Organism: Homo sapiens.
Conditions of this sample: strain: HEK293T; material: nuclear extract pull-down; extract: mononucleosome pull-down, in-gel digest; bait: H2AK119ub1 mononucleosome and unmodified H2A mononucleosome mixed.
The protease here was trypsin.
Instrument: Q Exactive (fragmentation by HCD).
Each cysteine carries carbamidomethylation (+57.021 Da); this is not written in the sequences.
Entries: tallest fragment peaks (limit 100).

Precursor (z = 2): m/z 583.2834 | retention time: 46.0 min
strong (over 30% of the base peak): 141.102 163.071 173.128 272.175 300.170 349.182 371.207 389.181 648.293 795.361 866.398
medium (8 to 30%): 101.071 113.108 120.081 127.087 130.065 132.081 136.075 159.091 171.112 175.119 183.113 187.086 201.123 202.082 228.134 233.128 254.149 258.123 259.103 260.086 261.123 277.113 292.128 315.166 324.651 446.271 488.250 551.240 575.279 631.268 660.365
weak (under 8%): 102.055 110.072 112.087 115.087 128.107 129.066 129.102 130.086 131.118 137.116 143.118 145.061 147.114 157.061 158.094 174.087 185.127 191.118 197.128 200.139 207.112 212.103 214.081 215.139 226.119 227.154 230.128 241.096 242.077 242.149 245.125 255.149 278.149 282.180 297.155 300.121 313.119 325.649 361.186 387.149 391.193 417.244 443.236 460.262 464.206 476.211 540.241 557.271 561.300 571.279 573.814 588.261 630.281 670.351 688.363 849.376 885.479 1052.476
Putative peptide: LWAFPSDSSR (0.99)
Molecular formula: C53H76N14O16
Monoisotopic mass: 1164.5564 Da
Precursor mass error: -3.5 ppm
Matched intensity: 43%
Backbone bonds with an ion: 8 of 9
Source protein: HMG box transcription factor BBX (BBX, Q8WY36)
Protein positions: 170-179
Taxon: Homo sapiens
Identified fragments:
112.09 → imm. R-17
120.08 → imm. F
158.09 → y1-17
159.09 → imm. W
175.12 → y1
230.13 → internal WA-28
245.13 → y2-17
258.12 → internal WA
272.18 → a2
300.17 → b2
324.65 → y6(2+)
349.18 → y3
371.21 → b3
387.15 → internal PSDS
389.18 → y7-18(2+)
464.21 → y4
551.24 → y5
630.28 → y6-18
631.27 → y6-17
648.29 → y6
795.36 → y7
849.38 → y8-17
866.40 → y8
1052.48 → y9